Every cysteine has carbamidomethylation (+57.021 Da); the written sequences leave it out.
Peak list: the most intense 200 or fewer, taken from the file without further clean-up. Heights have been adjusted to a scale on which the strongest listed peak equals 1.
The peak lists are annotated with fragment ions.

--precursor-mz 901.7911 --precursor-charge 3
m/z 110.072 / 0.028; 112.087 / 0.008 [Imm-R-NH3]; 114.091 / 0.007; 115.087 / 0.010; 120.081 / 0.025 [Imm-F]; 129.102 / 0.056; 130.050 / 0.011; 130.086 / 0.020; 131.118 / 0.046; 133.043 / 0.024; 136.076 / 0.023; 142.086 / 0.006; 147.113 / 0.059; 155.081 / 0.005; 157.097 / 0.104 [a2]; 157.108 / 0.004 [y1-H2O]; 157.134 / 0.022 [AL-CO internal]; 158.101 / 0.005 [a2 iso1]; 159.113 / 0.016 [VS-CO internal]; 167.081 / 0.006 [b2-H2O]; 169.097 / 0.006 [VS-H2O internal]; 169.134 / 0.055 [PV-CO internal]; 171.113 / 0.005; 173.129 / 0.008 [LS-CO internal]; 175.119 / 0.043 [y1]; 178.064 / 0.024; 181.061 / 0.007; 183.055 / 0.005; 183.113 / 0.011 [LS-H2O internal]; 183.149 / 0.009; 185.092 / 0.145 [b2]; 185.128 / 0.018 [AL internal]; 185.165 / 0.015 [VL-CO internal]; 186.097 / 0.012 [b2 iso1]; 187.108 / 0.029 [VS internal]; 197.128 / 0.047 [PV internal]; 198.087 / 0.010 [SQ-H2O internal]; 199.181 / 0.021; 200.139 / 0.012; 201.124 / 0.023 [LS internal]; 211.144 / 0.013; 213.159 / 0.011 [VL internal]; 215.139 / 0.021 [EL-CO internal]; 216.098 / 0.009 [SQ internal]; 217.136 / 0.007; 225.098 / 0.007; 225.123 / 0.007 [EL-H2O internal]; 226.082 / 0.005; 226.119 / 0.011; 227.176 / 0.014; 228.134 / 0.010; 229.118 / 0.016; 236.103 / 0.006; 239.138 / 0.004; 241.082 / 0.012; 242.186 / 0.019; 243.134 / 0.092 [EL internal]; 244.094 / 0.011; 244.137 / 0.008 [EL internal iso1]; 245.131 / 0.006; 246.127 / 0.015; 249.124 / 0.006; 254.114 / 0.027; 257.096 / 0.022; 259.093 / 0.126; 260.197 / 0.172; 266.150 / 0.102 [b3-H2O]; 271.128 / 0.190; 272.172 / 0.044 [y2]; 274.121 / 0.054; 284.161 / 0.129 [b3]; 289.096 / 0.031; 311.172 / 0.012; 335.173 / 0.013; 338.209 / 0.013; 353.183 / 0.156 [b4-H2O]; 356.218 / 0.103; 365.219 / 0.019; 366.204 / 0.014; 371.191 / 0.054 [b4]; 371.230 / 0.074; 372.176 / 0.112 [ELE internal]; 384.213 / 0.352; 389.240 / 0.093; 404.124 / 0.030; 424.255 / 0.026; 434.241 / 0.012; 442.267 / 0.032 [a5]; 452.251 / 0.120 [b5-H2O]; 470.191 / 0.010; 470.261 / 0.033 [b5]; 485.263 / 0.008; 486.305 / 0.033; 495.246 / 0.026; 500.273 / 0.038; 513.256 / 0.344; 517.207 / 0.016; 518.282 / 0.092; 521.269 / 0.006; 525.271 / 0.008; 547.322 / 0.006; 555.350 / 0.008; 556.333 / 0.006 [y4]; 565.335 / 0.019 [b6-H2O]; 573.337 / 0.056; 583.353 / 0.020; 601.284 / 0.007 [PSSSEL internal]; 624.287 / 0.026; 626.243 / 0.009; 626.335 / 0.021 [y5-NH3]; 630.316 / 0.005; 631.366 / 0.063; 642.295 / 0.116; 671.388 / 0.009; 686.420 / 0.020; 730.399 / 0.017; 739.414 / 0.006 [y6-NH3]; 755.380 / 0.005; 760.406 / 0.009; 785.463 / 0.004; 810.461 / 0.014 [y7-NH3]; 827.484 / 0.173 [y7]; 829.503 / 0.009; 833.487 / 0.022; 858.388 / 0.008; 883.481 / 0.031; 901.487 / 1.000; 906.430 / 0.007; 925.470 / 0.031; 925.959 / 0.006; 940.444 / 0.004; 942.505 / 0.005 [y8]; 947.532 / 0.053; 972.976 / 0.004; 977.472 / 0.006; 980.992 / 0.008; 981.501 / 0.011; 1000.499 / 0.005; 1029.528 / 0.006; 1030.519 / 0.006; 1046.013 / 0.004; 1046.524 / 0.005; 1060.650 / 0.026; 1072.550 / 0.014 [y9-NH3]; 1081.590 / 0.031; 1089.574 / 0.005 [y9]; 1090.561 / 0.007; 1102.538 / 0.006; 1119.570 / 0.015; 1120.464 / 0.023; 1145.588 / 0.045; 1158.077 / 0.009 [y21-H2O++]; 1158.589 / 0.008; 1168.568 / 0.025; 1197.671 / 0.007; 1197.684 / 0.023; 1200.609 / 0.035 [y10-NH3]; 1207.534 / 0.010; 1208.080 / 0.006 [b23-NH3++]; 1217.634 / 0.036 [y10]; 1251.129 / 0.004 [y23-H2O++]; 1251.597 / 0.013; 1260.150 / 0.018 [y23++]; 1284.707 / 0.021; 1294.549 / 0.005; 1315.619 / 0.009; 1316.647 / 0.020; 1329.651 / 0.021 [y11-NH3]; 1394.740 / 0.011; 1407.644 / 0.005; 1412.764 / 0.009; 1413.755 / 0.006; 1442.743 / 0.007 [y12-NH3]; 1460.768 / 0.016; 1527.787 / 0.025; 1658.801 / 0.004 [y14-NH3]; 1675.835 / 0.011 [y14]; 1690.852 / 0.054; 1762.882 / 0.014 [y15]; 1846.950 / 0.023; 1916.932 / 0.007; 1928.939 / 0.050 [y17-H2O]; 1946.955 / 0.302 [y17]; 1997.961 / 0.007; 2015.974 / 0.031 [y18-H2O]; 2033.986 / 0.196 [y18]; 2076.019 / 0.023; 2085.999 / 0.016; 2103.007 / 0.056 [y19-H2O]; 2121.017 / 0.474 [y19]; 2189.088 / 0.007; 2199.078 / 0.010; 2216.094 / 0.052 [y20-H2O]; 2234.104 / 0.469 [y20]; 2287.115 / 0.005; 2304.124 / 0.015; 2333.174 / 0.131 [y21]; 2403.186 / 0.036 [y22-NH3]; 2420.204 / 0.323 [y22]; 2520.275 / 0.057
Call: SPVSVLSSPSSSELEQFDALSQRPR, almost certain, 99%
Mods: none; Formula: C115H187N33O42; Precursor error: +0.1 ppm; Intensity explained: 47%; Cleavages seen: 16 of 24; Residues whose order the peaks leave open: S1-P2, P9-S10, S12-E15, A19-S21, Q22-R23

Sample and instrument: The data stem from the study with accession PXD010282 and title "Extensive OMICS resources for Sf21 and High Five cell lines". Species listed for the study: Spodoptera frugiperda and Trichoplusia ni. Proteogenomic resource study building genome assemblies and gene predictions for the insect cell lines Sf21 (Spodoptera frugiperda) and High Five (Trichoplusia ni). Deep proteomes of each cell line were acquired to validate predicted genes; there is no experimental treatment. Sample details: strain: Sf21; material: cells; extract: tryptic peptides, high pH reversed-phase prefractionated; method: MaxQuant Andromeda peak list, HCD FTMS. The proteins had been digested by trypsin. Charge deconvolution was applied to those fragments whose charge was readable.